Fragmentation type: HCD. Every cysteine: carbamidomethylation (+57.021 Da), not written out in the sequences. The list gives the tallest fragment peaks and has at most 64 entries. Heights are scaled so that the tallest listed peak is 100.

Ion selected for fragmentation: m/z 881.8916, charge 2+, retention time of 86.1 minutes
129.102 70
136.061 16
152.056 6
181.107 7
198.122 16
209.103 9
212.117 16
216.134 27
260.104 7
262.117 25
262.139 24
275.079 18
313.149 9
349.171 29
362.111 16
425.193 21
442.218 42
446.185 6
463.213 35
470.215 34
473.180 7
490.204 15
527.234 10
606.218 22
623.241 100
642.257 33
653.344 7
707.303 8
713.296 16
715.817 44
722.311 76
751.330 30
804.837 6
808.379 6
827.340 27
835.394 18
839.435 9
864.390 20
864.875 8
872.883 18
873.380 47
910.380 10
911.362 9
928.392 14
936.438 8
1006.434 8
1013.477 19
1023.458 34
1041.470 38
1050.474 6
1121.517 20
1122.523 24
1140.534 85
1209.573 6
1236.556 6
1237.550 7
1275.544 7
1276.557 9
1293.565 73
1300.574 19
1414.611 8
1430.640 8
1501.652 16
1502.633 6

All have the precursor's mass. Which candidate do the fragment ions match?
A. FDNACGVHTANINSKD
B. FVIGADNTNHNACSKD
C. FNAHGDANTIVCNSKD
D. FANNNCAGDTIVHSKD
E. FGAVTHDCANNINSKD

Option C. Counting the matched b and y ions gives 7 for A, 5 for B, 26 for C, 7 for D and 7 for E.

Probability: 99%
Assignments: y5 623.241, b11 1140.534, y6 722.311, y12 1293.565, prec-NH3(2+) 873.380, y13(2+) 715.817, a4 442.218, b10 1041.470, y4 463.213, b10-H2O 1023.458, b4 470.215, b6 642.257, b14(2+) 751.330, y3 349.171, b8 827.340, int SK 216.134, b2 262.117, b11-H2O 1122.523, y2 262.139, y5-NH3 606.218, y10 1121.517, a10 1013.477, b12 1300.574, prec-H2O(2+) 872.883, int CN 275.079, y7 835.394, int CNS 362.111, b7 713.296, int SK-H2O 198.122, b14 1501.652, int CNSK 490.204, b9 928.392, b5 527.234, b9-H2O 910.380, b9-NH3 911.362, int AH 209.103, y12-NH3 1276.557, y8 936.438, y13-NH3(2+) 707.303, y13 1430.640, b13 1414.611, y12-H2O 1275.544, int AH-CO 181.107, int VC 260.104, y11 M+1 1237.550, y11 1236.556, y4-NH3 446.185, y9 1050.474